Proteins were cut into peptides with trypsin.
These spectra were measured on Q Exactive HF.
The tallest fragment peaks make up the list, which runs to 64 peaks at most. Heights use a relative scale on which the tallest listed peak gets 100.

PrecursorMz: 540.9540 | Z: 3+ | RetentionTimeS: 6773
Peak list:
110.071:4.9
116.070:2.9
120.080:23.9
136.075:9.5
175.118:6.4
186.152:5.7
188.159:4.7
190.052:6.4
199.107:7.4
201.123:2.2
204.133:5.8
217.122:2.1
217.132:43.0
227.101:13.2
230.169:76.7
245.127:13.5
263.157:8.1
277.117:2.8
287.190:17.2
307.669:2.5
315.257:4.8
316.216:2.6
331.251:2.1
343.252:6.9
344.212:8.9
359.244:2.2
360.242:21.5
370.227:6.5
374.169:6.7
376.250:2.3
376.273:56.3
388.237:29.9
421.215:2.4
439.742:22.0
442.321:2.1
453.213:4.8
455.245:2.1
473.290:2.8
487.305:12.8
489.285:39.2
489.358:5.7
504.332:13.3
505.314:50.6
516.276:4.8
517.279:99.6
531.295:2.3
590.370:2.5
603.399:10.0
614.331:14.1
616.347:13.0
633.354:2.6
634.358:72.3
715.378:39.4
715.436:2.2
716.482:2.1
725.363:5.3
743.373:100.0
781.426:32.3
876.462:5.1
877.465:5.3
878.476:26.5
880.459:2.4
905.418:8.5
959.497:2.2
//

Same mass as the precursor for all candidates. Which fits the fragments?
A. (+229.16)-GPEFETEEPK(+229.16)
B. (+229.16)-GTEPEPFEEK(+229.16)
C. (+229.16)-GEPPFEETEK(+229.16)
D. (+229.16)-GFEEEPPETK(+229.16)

Pick B, (+229.16)-GTEPEPFEEK(+229.16). For the b and y ions, the match counts are 2 for A, 11 for B, 3 for C and 2 for D.

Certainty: 99%
Fragment ions:
| m/z | ion |
|---|---|
| 120.080 | imm F |
| 199.107 | EP-CO internal |
| 217.132 | PF-CO internal |
| 227.101 | EP internal |
| 230.169 | intact tag |
| 245.127 | PF internal |
| 277.117 | FE internal |
| 287.190 | b1 |
| 359.244 | y1-NH3 |
| 360.242 | a2 |
| 370.227 | b2-H2O |
| 374.169 | EPF internal |
| 376.273 | y1 |
| 388.237 | b2 |
| 439.742 | y5^2+ |
| 487.305 | y2-H2O |
| 489.285 | a3 |
| 505.314 | y2 |
| 517.279 | b3 |
| 614.331 | b4 |
| 616.347 | y3-H2O |
| 634.358 | y3 |
| 715.378 | a5 |
| 725.363 | b5-H2O |
| 743.373 | b5 |
| 781.426 | y4 |
| 878.476 | y5 |